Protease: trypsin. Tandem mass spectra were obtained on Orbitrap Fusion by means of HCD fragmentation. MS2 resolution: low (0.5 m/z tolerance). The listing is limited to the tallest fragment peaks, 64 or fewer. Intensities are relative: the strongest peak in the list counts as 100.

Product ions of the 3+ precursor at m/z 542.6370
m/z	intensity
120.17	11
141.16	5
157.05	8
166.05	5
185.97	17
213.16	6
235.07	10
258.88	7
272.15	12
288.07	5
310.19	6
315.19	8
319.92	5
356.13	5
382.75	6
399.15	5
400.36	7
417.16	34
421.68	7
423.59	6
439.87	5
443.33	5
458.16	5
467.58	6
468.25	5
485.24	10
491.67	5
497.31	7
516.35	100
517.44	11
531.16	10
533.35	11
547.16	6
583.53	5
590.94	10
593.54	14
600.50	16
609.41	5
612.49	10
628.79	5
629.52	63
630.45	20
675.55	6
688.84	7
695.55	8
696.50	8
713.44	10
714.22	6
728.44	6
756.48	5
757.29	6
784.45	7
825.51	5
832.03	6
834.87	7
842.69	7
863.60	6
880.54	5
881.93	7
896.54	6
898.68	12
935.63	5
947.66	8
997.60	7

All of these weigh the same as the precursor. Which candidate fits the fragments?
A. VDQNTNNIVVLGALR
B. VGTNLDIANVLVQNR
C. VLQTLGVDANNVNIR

VGTNLDIANVLVQNR, labeled B.

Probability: 99%
Labelled peaks: y4 = 516.35; y5 = 629.52; y3 = 417.16; y5 13C = 630.45; b6 = 600.50; y2-NH3 = 272.15; b9 = 898.68; y4 13C = 517.44; b7 = 713.44; b5 = 485.24; y5-NH3 = 612.49; y7 = 842.69; b10 = 997.60; b8 = 784.45; y6 = 728.44; b9-H2O = 880.54